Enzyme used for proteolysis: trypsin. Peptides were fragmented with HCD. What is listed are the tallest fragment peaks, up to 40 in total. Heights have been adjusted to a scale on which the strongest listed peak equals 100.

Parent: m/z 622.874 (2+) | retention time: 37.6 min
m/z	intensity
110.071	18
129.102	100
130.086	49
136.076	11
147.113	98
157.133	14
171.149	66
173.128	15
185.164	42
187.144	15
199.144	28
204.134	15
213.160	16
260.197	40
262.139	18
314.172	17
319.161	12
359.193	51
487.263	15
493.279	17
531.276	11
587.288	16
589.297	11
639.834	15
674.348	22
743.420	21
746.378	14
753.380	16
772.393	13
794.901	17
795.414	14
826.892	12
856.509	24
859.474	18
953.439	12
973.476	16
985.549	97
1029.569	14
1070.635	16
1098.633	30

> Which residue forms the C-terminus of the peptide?
The residue is lysine (K).

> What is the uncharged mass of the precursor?
1243.733 Da = 2 × (m/z − 1.00728).

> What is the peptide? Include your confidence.
KRMDLVLELK, probability 0.99

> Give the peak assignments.
- y(1), 147.113
- y(2), 260.197
- b(4), 531.276
- b(6), 743.420
- b(7), 856.509
- b(8), 985.549
- b(8)++, 493.279
- b(9), 1098.633
- y(1)-H2O, 129.102
- y(1)-NH3, 130.086
- a(9), 1070.635

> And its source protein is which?
Inositol 1,4,5-trisphosphate-gated calcium channel ITPR1 (ITPR1, Q14643, Homo sapiens), residues 2088 to 2097; the same sequence is also encoded elsewhere (other genes: 1).

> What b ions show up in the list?
b4, b6, b7, b8 and b9.